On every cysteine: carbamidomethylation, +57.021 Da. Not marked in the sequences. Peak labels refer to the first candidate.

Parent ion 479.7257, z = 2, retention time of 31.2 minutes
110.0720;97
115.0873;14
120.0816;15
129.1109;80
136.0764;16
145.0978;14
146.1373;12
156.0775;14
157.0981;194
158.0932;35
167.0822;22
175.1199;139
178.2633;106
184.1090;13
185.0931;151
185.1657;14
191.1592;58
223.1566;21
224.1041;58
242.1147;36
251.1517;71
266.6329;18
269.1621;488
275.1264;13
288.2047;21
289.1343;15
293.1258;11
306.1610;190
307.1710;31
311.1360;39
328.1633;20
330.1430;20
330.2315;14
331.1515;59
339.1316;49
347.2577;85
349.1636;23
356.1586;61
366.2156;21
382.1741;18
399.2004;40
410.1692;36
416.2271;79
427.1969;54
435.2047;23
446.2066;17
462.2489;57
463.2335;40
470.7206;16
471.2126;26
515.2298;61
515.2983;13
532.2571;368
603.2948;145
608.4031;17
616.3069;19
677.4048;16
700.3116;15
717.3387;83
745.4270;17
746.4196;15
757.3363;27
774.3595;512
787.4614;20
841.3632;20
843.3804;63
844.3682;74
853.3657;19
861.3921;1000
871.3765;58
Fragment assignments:
175.1199 y1
306.1610 y2
435.2047 y3
532.2571 y4
266.6329 y4++
603.2948 y5
717.3387 y6
774.3595 y7
861.3921 y8
185.0931 b2
242.1147 b3
356.1586 b4
427.1969 b5
158.0932 y1-NH3
289.1343 y2-NH3
515.2298 y4-NH3
700.3116 y6-NH3
757.3363 y7-NH3
843.3804 y8-H2O
844.3682 y8-NH3
167.0822 b2-H2O
224.1041 b3-H2O
339.1316 b4-NH3
410.1692 b5-NH3
157.0981 a2
328.1633 a4
399.2004 a5
470.7206 prec-H2O++
471.2126 prec-NH3++
330.1430 internal SGNA
Top hit: PSGNAPEMR
ID confidence: 99%
PTMs: none
Molecular formula: C38H63N13O14S
Monoisotopic mass: 957.4338 Da
Precursor mass error: +3.2 ppm
Share of listed intensity explained: 67%
Protein: Phosphomannomutase protein (noeK, Q2K579)
Location: 437-445
Measured neutral mass: 957.437 Da

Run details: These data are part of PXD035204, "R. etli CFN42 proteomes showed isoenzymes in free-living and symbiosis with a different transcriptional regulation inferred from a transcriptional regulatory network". organism=Rhizobium etli CFN 42. Sample details: strain: CFN42; material: bacteroids from root nodules; setting: symbiosis with Phaseolus vulgaris; time: 18 days post-inoculation. Proteins were proteolysed with trypsin. These are HCD spectra acquired on LTQ.